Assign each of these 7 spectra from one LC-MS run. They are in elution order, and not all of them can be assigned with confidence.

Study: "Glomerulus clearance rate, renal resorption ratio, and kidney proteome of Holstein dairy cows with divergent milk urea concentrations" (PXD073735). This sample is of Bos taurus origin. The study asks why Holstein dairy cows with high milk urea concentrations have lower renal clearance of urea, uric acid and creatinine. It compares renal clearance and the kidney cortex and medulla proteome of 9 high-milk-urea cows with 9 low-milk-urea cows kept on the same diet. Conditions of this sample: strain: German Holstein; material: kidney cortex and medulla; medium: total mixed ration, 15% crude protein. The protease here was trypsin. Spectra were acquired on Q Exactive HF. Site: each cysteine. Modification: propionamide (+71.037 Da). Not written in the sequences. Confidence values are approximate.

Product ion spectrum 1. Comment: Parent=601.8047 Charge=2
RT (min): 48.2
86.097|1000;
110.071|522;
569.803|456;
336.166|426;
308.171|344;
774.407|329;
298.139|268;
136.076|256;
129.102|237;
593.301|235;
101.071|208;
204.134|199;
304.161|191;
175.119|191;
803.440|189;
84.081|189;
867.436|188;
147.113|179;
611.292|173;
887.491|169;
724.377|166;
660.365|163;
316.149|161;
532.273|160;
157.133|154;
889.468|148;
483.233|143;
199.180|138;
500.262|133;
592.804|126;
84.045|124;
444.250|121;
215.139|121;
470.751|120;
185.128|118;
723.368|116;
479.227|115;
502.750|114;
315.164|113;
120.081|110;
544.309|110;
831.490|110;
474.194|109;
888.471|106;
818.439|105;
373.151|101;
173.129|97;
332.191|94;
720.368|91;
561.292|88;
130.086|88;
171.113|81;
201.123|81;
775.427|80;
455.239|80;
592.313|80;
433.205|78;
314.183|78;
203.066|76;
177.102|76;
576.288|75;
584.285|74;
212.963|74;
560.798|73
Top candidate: (fo)-IGHFQLM(ox)QGK
Posterior probability: 0.90
Alternatives: n/a
Modified residues: formylation on the N-terminus and oxidation on M7; Bond coverage: 8 of 9; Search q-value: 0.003; Source protein: Isovaleryl-CoA dehydrogenase, mitochondrial (IVD, Q3SZI8); Residues the ladder does not order: I1-G2
Marked peaks:
86.097|1000 immonium L/I;
110.071|522 immonium H;
569.803|456 p-CH4SO++;
336.166|426 b_3+;
308.171|344 a_3+;
774.407|329 ?;
298.139|268 ?;
136.076|256 ?;
129.102|237 y_1-H2O+;
593.301|235 ?;
101.071|208 immonium Q;
204.134|199 y_2+;
304.161|191 ?;
175.119|191 ?;
803.440|189 y_7-CH4SO+;
84.081|189 immonium K-NH3;
867.436|188 y_7+;
147.113|179 y_1+;
611.292|173 b_5+;
887.491|169 ?;
724.377|166 b_6+;
660.365|163 ?;
316.149|161 ?;
532.273|160 ?;
157.133|154 ?;
889.468|148 ?;
483.233|143 b_4+;
199.180|138 ?;
500.262|133 ?;
592.804|126 ?;
84.045|124 immonium Q-NH3;
444.250|121 ?;
215.139|121 ?;
470.751|120 y_8-CH4SO++;
185.128|118 ?;
723.368|116 ?;
479.227|115 y_4+;
502.750|114 y_8++;
315.164|113 y_3-NH3+;
120.081|110 immonium F;
544.309|110 ?;
831.490|110 ?;
474.194|109 ?;
888.471|106 ?;
818.439|105 ?;
373.151|101 ?;
173.129|97 ?;
332.191|94 y_3+;
720.368|91 y_6+;
561.292|88 ?;
130.086|88 y_1-NH3+;
171.113|81 a_2+;
201.123|81 ?;
775.427|80 ?;
455.239|80 a_4+;
592.313|80 y_5+;
433.205|78 ?;
314.183|78 y_3-H2O+;
203.066|76 ?;
177.102|76 ?;
576.288|75 ?;
584.285|74 ?;
212.963|74 ?;
560.798|73 ?

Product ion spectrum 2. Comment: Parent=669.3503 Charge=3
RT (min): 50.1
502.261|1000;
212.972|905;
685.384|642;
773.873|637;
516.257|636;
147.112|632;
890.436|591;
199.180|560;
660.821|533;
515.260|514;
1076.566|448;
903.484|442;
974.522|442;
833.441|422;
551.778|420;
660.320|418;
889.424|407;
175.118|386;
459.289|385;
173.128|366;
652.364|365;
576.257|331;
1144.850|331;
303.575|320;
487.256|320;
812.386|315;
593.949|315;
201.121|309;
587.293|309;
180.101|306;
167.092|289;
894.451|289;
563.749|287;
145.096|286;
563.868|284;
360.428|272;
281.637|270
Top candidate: LIDHMVQGHAAFPELQAK as its M+1 isotope
Posterior probability: 0.90
Alternatives: n/a
Modified residues: none; Bond coverage: 7 of 17; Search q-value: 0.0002; Source protein: FGGY carbohydrate kinase domain-containing protein (FGGY, A0AAA9TQQ4); Residues the ladder does not order: L1-G8, P13-E14, L15-A17
Marked peaks:
502.261|1000 ?;
212.972|905 ?;
685.384|642 y_6+;
773.873|637 b_14++;
516.257|636 b_9++;
147.112|632 y_1+;
890.436|591 ?;
199.180|560 a_2+;
660.821|533 b_12++;
515.260|514 ?;
1076.566|448 ?;
903.484|442 y_8+;
974.522|442 y_9+;
833.441|422 ?;
551.778|420 b_10++;
660.320|418 ?;
889.424|407 ?;
175.118|386 ?;
459.289|385 y_4+;
173.128|366 ?;
652.364|365 ?;
576.257|331 ?;
1144.850|331 ?;
303.575|320 ?;
487.256|320 internal FPEL;
812.386|315 ?;
593.949|315 ?;
201.121|309 y_2-NH3+;
587.293|309 b_11++;
180.101|306 ?;
167.092|289 ?;
894.451|289 b_8+;
563.749|287 ?;
145.096|286 ?;
563.868|284 ?;
360.428|272 ?;
281.637|270 ?

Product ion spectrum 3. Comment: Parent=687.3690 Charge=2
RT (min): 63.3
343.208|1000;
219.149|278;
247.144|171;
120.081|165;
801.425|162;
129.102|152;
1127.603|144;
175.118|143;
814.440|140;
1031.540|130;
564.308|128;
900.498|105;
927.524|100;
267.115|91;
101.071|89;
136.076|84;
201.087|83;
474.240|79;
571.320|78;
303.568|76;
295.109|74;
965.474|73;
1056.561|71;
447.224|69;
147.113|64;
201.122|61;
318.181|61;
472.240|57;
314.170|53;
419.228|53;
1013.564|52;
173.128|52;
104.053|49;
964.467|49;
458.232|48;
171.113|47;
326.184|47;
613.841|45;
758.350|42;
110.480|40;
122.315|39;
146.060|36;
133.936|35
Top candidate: FVAELKDLDPAR
Posterior probability: 0.90
Alternatives: n/a
Modified residues: none; Bond coverage: 9 of 11; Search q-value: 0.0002; Source protein: Malate dehydrogenase, mitochondrial (MDH2, Q32LG3); Termini: one end was not made by the enzyme; Residues the ladder does not order: K6-D7, P10-A11
Marked peaks:
343.208|1000 y_3+;
219.149|278 a_2+;
247.144|171 b_2+;
120.081|165 immonium F;
801.425|162 ?;
129.102|152 ?;
1127.603|144 y_10+;
175.118|143 y_1+;
814.440|140 y_7+;
1031.540|130 b_9+;
564.308|128 y_10++;
900.498|105 ?;
927.524|100 y_8+;
267.115|91 ?;
101.071|89 ?;
136.076|84 ?;
201.087|83 internal AE;
474.240|79 ?;
571.320|78 y_5+;
303.568|76 ?;
295.109|74 ?;
965.474|73 ?;
1056.561|71 y_9+;
447.224|69 b_4+;
147.113|64 ?;
201.122|61 ?;
318.181|61 b_3+;
472.240|57 internal KDLD;
314.170|53 internal AEL;
419.228|53 a_4+;
1013.564|52 ?;
173.128|52 ?;
104.053|49 ?;
964.467|49 ?;
458.232|48 y_4+;
171.113|47 internal VA;
326.184|47 y_3-NH3+;
613.841|45 y_11++;
758.350|42 ?;
110.480|40 ?;
122.315|39 ?;
146.060|36 ?;
133.936|35 ?

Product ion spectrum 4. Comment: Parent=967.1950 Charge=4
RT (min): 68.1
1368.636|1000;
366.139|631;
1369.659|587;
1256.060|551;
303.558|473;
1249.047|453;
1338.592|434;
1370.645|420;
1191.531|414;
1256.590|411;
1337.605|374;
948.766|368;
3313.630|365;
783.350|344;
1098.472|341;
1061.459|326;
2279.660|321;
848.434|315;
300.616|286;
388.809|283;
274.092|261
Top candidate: AYQKPM(ox)IQSEYGADAIEGFHEDPPLMFSEEYQK as its M+1 isotope
Posterior probability: 0.55
Alternatives: anything else, probability 0.45
Marked peaks:
1368.636|1000 y_11+;
366.139|631 ?;
1369.659|587 ?;
1256.060|551 ?;
303.558|473 ?;
1249.047|453 b_22++;
1338.592|434 b_11-NH3+;
1370.645|420 ?;
1191.531|414 b_21++;
1256.590|411 ?;
1337.605|374 b_11-H2O+;
948.766|368 ?;
3313.630|365 ?;
783.350|344 y_6+;
1098.472|341 ?;
1061.459|326 y_8+;
2279.660|321 ?;
848.434|315 b_7+;
300.616|286 ?;
388.809|283 ?;
274.092|261 ?

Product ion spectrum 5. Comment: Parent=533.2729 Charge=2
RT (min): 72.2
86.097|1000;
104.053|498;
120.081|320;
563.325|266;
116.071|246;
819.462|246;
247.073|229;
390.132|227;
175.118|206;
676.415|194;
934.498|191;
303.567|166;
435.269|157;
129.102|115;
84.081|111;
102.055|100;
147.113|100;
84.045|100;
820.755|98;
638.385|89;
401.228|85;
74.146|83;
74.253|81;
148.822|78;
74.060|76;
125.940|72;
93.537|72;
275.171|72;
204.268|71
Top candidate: MDE(me)LQLFR
Posterior probability: 0.90
Alternatives: n/a
Modified residues: methylation on E3; Bond coverage: 6 of 7; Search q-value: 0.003; Source protein: Transitional endoplasmic reticulum ATPase (VCP, Q3ZBT1); Residues the ladder does not order: L6-F7
Marked peaks:
86.097|1000 immonium L/I;
104.053|498 immonium M;
120.081|320 immonium F;
563.325|266 y_4+;
116.071|246 ?;
819.462|246 y_6+;
247.073|229 b_2+;
390.132|227 b_3+;
175.118|206 y_1+;
676.415|194 y_5+;
934.498|191 y_7+;
303.567|166 ?;
435.269|157 y_3+;
129.102|115 ?;
84.081|111 ?;
102.055|100 ?;
147.113|100 ?;
84.045|100 immonium Q-NH3;
820.755|98 ?;
638.385|89 ?;
401.228|85 y_6-H2O++;
74.146|83 ?;
74.253|81 ?;
148.822|78 ?;
74.060|76 ?;
125.940|72 ?;
93.537|72 ?;
275.171|72 ?;
204.268|71 ?

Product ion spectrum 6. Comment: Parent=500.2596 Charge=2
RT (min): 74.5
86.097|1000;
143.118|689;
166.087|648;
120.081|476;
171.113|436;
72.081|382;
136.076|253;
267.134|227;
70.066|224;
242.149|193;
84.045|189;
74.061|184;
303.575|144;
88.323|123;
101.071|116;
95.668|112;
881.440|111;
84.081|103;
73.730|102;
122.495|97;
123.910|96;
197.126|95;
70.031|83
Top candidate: GLASYLQTF
Posterior probability: 0.98
Alternatives: n/a
Modified residues: none; Bond coverage: 4 of 8; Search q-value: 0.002; Source protein: Aminopeptidase N (ANPEP, P79098); Termini: one end was not made by the enzyme; Residues the ladder does not order: G1-L2, S4-Q7
Marked peaks:
86.097|1000 immonium L/I;
143.118|689 a_2+;
166.087|648 y_1+;
120.081|476 immonium F;
171.113|436 b_2+;
72.081|382 ?;
136.076|253 immonium Y;
267.134|227 y_2+;
70.066|224 ?;
242.149|193 b_3+;
84.045|189 immonium Q-NH3;
74.061|184 immonium T;
303.575|144 ?;
88.323|123 ?;
101.071|116 immonium Q;
95.668|112 ?;
881.440|111 ?;
84.081|103 ?;
73.730|102 ?;
122.495|97 ?;
123.910|96 ?;
197.126|95 ?;
70.031|83 ?

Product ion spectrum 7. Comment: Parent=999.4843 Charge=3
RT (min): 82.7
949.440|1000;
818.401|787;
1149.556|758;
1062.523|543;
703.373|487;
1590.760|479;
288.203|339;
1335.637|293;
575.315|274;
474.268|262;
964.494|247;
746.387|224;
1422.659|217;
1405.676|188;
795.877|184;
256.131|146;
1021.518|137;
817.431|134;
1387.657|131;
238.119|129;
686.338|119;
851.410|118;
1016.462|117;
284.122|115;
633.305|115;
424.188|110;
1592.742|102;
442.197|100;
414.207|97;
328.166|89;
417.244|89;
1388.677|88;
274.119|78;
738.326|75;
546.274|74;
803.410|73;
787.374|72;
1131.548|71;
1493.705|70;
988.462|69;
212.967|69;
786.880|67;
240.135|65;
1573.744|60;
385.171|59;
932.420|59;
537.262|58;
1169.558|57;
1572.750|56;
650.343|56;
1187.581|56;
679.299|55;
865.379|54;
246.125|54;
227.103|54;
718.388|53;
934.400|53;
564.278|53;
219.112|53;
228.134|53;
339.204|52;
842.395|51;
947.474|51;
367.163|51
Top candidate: AFPTFCLLGPEGTPASWSLMDQTGEIR as its M+1 isotope
Posterior probability: 0.99
Alternatives: n/a
Modified residues: only the fixed ones; Bond coverage: 19 of 26; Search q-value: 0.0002; Residues the ladder does not order: A1-F2, P3-F5, P10-T13, I26-R27
Marked peaks:
949.440|1000 y_8+;
818.401|787 y_7+;
1149.556|758 y_10+;
1062.523|543 y_9+;
703.373|487 y_6+;
1590.760|479 y_14+;
288.203|339 y_2+;
1335.637|293 y_11+;
575.315|274 y_5+;
474.268|262 y_4+;
964.494|247 b_8+;
746.387|224 internal PTFCLL;
1422.659|217 y_12+;
1405.676|188 b_13+;
795.877|184 y_14++;
256.131|146 internal GTP;
1021.518|137 b_9+;
817.431|134 ?;
1387.657|131 b_13-H2O+;
238.119|129 internal GTP-H2O;
686.338|119 y_6-NH3+;
851.410|118 b_7+;
1016.462|117 y_19++;
284.122|115 internal GPE;
633.305|115 internal PTFCL;
424.188|110 ?;
1592.742|102 ?;
442.197|100 ?;
414.207|97 ?;
328.166|89 ?;
417.244|89 y_3+;
1388.677|88 ?;
274.119|78 internal SW;
738.326|75 b_6+;
546.274|74 b_5-H2O+;
803.410|73 ?;
787.374|72 y_14-NH3++;
1131.548|71 y_10-H2O+;
1493.705|70 y_13+;
988.462|69 ?;
212.967|69 ?;
786.880|67 y_14-H2O++;
240.135|65 ?;
1573.744|60 y_14-H2O+ iso1;
385.171|59 internal PEGT;
932.420|59 y_8-NH3+;
537.262|58 ?;
1169.558|57 ?;
1572.750|56 y_14-H2O+;
650.343|56 ?;
1187.581|56 ?;
679.299|55 ?;
865.379|54 ?;
246.125|54 internal SW-CO;
227.103|54 internal PE;
718.388|53 ?;
934.400|53 ?;
564.278|53 b_5+;
219.112|53 b_2+;
228.134|53 ?;
339.204|52 ?;
842.395|51 ?;
947.474|51 ?;
367.163|51 ?